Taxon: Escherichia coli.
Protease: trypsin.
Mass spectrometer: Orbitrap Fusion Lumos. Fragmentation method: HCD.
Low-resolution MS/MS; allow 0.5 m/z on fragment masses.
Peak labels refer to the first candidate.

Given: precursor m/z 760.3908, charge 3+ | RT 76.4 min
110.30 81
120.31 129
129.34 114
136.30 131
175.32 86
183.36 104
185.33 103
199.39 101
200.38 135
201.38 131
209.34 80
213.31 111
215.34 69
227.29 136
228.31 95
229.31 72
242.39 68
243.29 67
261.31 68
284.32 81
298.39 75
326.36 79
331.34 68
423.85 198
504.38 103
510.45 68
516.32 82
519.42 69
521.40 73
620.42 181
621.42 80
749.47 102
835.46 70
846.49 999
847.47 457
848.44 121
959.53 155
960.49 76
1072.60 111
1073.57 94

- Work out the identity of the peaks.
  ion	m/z
y1 +R	175.32
y3 +VG	331.34
y4 +W[+3.9949]	521.40
y4 2+	261.31
y5 +V	620.42
y6 +E	749.47
y7 +P	846.49
y7 2+	423.85
y8 +L	959.53
y9 +L	1072.60
b7	835.46
b9 2+ +DS	519.42
y4-NH3	504.38
imm F	120.31
y5 isotope	621.42
y7 isotope	847.47
y8 isotope	960.49
y9 isotope	1073.57

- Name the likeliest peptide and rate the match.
  VNSFC[+57.0215]NIDSAVLLPEVW[+3.9949]VGR
Match probability: 0.90
Alternative assignments: -